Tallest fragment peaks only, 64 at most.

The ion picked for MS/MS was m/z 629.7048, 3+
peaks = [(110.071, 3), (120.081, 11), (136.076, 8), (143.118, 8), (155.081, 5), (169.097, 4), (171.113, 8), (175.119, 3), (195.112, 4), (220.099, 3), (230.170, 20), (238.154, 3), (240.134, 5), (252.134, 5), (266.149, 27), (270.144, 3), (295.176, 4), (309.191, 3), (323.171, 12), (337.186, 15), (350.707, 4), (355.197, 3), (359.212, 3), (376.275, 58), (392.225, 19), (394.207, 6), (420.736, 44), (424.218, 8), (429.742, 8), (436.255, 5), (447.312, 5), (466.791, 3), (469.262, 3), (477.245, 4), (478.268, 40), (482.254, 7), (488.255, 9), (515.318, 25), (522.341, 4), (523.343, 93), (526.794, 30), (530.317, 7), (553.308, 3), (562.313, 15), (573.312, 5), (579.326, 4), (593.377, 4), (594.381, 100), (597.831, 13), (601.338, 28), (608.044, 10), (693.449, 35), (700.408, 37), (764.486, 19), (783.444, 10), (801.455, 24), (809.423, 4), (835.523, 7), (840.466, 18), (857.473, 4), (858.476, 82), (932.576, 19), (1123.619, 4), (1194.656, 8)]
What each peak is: 376.275 y1 +K[+229.1629] | 523.343 y2 +F | 594.381 y3 +A | 693.449 y4 +V | 764.486 y5 +A | 835.523 y6 +A | 932.576 y7 +P | 466.791 y7²⁺ | 515.318 y8²⁺ +P | 359.212 b1 +[+229.1629]-E | 488.255 b2 +E | 601.338 b3 +L | 700.408 b4 +V | 801.455 b5 +T | 858.476 b6 +G | 1123.619 b9 +PPA | 1194.656 b10 +A | 783.444 b5-H2O | 840.466 b6-H2O | 143.118 int(AV-CO) | 155.081 int(GP) | 169.097 int(PA) | 171.113 int(AV) | 195.112 int(PP) | 240.134 int(PAA) | 252.134 int(GPP) | 266.149 int(PPA) | 323.171 int(GPPA) | 337.186 int(PPAA) | 355.197 int(VTGP) | 436.255 int(PPAAV) | 120.081 immonium F | 230.170 tag ion
ID: [+229.1629]-EELVTGPPAAVAFK[+229.1629], near certain, 99%
Precursor mass error: +0.4 ppm
Explained intensity: 72%
Species: Oceanidesulfovibrio marinus
Neutral mass: 1886.093 Da
Order not fixed by the main ion series: none

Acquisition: The material is from Oceanidesulfovibrio marinus. Experimental condition: run type: fraction series; strain: CS1; material: cells. Digestion enzyme: trypsin. The peptide ions were fragmented by HCD; the mass spectrometer was Q Exactive Plus.